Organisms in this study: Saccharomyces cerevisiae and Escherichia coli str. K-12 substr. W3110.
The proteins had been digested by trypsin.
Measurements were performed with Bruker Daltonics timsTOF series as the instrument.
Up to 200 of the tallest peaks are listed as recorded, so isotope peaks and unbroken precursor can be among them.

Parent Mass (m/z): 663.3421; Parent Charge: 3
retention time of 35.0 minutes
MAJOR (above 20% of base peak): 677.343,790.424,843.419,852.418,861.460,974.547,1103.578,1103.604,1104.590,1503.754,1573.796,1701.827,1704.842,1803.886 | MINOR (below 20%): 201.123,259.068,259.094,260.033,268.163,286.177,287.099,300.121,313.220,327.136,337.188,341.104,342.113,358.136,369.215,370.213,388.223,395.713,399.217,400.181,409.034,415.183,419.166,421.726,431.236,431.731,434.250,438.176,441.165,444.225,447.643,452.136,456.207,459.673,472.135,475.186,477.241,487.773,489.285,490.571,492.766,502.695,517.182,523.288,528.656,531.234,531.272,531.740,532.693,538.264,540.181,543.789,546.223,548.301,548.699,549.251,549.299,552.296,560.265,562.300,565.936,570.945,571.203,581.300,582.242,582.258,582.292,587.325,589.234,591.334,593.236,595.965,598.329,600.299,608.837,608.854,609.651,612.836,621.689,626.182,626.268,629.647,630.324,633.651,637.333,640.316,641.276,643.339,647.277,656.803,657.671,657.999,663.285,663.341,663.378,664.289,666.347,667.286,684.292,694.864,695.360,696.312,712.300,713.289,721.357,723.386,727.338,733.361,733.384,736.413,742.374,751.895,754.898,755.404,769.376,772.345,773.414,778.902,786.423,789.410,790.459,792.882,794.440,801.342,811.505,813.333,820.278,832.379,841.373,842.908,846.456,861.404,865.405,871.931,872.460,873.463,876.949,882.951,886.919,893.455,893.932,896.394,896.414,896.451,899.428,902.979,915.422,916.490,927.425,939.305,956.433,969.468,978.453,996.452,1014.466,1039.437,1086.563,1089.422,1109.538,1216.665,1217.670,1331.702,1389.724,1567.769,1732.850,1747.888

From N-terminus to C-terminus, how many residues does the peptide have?
18 residues.

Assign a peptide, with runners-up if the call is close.
- ALTEANGDIELAIENMRK (99%)

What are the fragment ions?
268.16 b3-H2O
286.18 b3
287.10 int NGD
358.14 int ANGD
395.71 y6++
400.18 int NGDI
415.18 int GDIE
431.24 y7++
434.25 y3
487.77 y8++
531.23 int ENMR
531.27 y4-NH3
543.79 y9-NH3++
548.30 y4
552.30 y9++
582.29 b6-H2O
600.30 b6
608.84 y10++
657.67 parent-NH3+++
663.34 parent+++
666.35 y11++
677.34 y5
694.86 y12++
695.36 y12++ 13C
751.90 y13++
772.35 b8
778.90 y14-NH3++
790.42 y6
842.91 y15-H2O++
843.42 y15-NH3++
861.46 y7
893.46 y16-H2O++
893.93 y16-NH3++
974.55 y8
996.45 b10-H2O
1014.47 b10
1086.56 y9-NH3
1103.58 y9
1104.59 y9 13C
1109.54 b11-H2O
1216.67 y10
1217.67 y10 13C
1331.70 y11
1573.80 y14
1803.89 y16